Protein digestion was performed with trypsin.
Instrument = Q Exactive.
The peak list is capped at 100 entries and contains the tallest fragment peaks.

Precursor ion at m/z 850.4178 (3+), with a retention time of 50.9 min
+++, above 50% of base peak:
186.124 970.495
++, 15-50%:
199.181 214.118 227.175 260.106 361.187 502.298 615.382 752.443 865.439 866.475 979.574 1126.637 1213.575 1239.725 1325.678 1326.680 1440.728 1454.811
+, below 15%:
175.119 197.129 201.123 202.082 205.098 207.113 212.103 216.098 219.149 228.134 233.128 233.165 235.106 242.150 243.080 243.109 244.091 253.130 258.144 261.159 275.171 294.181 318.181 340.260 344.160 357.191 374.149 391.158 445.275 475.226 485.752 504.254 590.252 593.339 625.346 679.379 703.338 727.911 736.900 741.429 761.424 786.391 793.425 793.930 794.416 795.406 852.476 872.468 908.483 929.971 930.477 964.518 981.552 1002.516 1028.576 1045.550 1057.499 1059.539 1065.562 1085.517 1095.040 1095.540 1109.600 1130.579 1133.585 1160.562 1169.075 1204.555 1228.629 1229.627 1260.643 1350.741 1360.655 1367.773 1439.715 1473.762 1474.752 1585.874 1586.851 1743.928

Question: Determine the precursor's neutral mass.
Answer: M = (m/z − 1.00728) × 3 = 2548.232 Da.

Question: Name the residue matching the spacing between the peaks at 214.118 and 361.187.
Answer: Spacing 147.069 -> phenylalanine (F), residue mass 147.068.

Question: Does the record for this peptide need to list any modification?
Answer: None to report.

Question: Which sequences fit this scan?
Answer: NVFSNEDGTMSQLFLNHIGGLQK (99%)

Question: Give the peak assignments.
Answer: 186.124 [a2] | 214.118 [b2] | 228.134 [IGG internal] | 258.144 [y2-NH3] | 275.171 [y2] | 344.160 [b3-NH3] | 361.187 [b3] | 445.275 [y4] | 502.298 [y5] | 615.382 [y6] | 727.911 [y13^2+] | 752.443 [y7] | 793.425 [y14^2+] | 866.475 [y8] | 872.468 [y16^2+] | 929.971 [y17^2+] | 930.477 [y17^2+ M+1] | 979.574 [y9] | 1095.040 [y20^2+] | 1095.540 [y20^2+ M+1] | 1109.600 [y10-NH3] | 1126.637 [y10] | 1239.725 [y11] | 1350.741 [y12-NH3] | 1367.773 [y12] | 1454.811 [y13] | 1585.874 [y14] | 1743.928 [y16]
Likely co-fragmented peptide: MQNPYTVADYLLDR (2+, m/z 849.91): 175.119 [y1] | 260.106 [b2] | 374.149 [b3] | 679.379 [y5] | 865.439 [y7] | 1065.562 [y9] | 1228.629 [y10] | 1325.678 [y11] | 1439.715 [y12]